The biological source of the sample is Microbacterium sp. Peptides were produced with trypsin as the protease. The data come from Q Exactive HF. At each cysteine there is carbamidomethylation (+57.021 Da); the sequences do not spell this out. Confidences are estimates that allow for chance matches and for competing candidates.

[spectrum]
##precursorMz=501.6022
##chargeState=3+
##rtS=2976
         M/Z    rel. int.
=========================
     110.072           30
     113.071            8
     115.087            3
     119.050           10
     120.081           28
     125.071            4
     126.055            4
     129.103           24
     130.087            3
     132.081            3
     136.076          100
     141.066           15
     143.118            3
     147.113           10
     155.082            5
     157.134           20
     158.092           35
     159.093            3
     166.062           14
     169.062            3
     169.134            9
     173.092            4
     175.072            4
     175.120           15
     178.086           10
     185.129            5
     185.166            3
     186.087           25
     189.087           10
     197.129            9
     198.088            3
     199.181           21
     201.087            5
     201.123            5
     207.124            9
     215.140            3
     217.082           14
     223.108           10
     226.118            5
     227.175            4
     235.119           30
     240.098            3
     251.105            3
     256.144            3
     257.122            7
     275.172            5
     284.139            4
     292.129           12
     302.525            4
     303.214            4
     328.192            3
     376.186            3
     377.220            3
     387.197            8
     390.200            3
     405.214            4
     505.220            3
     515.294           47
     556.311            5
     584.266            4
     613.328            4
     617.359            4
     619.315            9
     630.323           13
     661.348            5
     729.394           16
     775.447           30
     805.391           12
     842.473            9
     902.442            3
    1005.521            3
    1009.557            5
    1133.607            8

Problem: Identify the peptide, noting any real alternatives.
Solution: NAAISGFIVDPDRK
How sure: 0.99
Next best: -

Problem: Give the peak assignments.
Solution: 147.113 is y1; 303.214 is y2; 515.294 is y4; 630.323 is y5; 729.394 is y6; 842.473 is y7; 186.087 is b2; 257.122 is b3; 129.103 is y1-H2O; 130.087 is y1-NH3; 169.062 is b2-NH3; 240.098 is b3-NH3; 158.092 is a2; 292.129 is SGF internal; 405.214 is ISGF internal; 120.081 is Imm-F

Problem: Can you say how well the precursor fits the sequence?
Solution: The calculated m/z is 501.6036, so the error is -2.7 ppm.